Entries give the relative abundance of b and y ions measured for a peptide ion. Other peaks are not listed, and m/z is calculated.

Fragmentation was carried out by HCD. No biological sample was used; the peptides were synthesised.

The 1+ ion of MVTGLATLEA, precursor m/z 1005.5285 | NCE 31
<pre>
502.269|1.00 = b5
573.307|0.67 = b6
389.185|0.65 = b4
674.354|0.52 = b7
231.116|0.36 = b2
332.164|0.27 = b3
219.098|0.19 = y2
787.438|0.13 = b8
504.266|0.11 = y5
916.481|0.08 = b9
433.229|0.07 = y4
617.350|0.07 = y6
</pre>

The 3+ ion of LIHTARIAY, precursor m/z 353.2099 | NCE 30
<pre>
694.388|1.00 = y6
416.227|0.65 = y7^2
346.714|0.44 = b6^2
182.081|0.35 = y1
593.341|0.22 = y5
364.234|0.09 = b3
472.769|0.09 = y8^2
403.256|0.08 = b7^2
522.303|0.07 = y4
831.447|0.07 = y7
227.175|0.05 = b2
438.774|0.05 = b8^2
692.420|0.05 = b6
253.118|0.04 = y2
182.621|0.02 = b3^2
</pre>

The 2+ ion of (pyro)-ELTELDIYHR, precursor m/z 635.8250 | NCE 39
<pre>
175.119|1.00 = y1
703.352|0.81 = y5
588.325|0.61 = y4
475.241|0.50 = y3
312.178|0.48 = y2
816.436|0.46 = y6
326.171|0.37 = b3
225.123|0.26 = b2
455.214|0.15 = b4
945.479|0.15 = y7
580.309|0.08 = y9^2
408.722|0.05 = y6^2
1046.526|0.05 = y8
568.298|0.04 = b5
683.325|0.03 = b6
</pre>

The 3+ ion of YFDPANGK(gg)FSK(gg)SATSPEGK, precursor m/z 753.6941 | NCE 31
<pre>
917.458|1.00 = y16^2
776.378|0.45 = y8
430.230|0.40 = y4
974.972|0.35 = y17^2
426.166|0.31 = b3
311.139|0.23 = b2
833.413|0.18 = y14^2
204.134|0.16 = y2
517.262|0.16 = y5
689.346|0.16 = y7
618.309|0.13 = y6
1105.548|0.12 = y10
1252.617|0.12 = y11
147.113|0.10 = y1
553.278|0.06 = y10^2
1018.516|0.05 = y9
333.177|0.04 = y3
509.762|0.04 = y9^2
1048.506|0.04 = y18^2
</pre>